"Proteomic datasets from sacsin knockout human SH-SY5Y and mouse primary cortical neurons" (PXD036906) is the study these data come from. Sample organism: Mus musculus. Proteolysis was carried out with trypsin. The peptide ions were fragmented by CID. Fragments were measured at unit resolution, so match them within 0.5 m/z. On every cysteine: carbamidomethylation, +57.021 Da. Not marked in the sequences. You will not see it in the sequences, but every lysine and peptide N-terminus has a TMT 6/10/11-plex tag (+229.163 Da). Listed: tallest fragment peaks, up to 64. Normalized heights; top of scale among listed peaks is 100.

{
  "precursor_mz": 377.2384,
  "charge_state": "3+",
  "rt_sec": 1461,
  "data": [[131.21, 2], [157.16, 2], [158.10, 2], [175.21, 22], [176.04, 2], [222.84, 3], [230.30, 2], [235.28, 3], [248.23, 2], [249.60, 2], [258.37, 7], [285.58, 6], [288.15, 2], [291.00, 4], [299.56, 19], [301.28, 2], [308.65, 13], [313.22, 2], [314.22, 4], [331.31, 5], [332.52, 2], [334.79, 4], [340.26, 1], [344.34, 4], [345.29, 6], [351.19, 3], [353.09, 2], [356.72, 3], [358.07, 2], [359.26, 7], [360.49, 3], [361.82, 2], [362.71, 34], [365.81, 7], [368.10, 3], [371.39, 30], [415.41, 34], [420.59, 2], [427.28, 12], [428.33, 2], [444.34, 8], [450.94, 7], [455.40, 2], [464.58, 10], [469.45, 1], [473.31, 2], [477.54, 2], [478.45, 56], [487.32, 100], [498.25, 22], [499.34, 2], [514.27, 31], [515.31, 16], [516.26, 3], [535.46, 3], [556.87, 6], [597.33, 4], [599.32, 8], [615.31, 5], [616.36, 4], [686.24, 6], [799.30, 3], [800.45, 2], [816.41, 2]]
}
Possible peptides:
  ANVTAIRR (99%)
Modifications: only the fixed ones
Molecular formula: C45[13C]4H89N16[15N]O13
Calculated mass: 1128.6930 Da
Cleavages seen: 6 of 7
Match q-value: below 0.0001
Observed mass: 1128.693 Da
Order not fixed by the main ion series: N2-V3
Annotation: 175.21 (y1), 258.37 (y4 2+), 301.28 (b1), 308.65 (y5 2+ or b4 2+), 314.22 (y2-NH3), 331.31 (y2), 371.39 (precursor-H2O 3+), 415.41 (y7 2+), 427.28 (y3-NH3), 428.33 (y3-NH3 13C), 444.34 (y3), 478.45 (b7 2+), 498.25 (y4-NH3), 499.34 (y4-NH3 13C), 514.27 (b3), 599.32 (y5-NH3), 615.31 (b4)